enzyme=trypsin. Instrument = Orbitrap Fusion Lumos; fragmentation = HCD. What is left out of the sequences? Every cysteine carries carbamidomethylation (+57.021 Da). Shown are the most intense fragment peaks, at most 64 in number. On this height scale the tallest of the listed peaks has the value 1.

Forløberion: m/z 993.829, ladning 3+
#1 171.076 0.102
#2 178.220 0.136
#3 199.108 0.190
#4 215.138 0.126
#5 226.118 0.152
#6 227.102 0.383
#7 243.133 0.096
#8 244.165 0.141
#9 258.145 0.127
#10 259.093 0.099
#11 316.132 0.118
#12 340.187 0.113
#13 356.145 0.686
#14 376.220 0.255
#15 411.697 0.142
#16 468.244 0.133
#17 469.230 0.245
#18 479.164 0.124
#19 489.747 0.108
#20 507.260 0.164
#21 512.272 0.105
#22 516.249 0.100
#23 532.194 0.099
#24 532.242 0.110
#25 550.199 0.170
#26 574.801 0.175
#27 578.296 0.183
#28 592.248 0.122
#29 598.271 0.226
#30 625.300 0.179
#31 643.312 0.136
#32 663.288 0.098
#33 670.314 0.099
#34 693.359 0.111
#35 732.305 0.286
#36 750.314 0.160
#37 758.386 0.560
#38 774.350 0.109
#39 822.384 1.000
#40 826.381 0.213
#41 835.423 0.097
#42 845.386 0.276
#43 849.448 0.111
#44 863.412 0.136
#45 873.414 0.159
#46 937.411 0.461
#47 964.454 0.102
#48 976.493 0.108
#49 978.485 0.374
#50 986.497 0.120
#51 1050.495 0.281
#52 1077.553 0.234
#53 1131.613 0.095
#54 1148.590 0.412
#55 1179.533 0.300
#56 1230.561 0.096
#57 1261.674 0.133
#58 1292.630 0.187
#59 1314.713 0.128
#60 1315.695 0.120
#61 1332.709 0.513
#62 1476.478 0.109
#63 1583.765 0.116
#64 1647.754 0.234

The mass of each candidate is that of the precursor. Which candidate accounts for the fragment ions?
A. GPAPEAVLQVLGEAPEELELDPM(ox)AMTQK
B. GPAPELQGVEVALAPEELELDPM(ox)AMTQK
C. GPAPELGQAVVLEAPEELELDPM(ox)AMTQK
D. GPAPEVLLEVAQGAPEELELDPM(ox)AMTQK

(B)
Compare the matched b and y ions: 13 for A, 18 for B, 13 for C and 13 for D.

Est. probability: 0.99
Matched peaks:
ion	m/z
int PE-CO	199.11
int EL-CO	215.14
b3	226.12
int PE	227.10
int EL	243.13
y2-NH3	258.15
int EE	259.09
int PM(ox)A	316.13
int PEL	340.19
int PEE	356.15
y3	376.22
y7++	411.70
int PELQ	468.24
int PEEL	469.23
y4	507.26
y5	578.30
int PEELE	598.27
b7	693.36
y7-CH4SO	758.39
y7	822.38
b9	849.45
y8-CH4SO	873.41
y8	937.41
b10	978.49
y9-CH4SO	986.50
y9	1050.50
b11	1077.55
b12	1148.59
y10	1179.53
b13	1261.67
y11	1292.63
b14-H2O	1314.71
b14-NH3	1315.70
b14	1332.71
y14-CH4SO	1583.77
y14	1647.75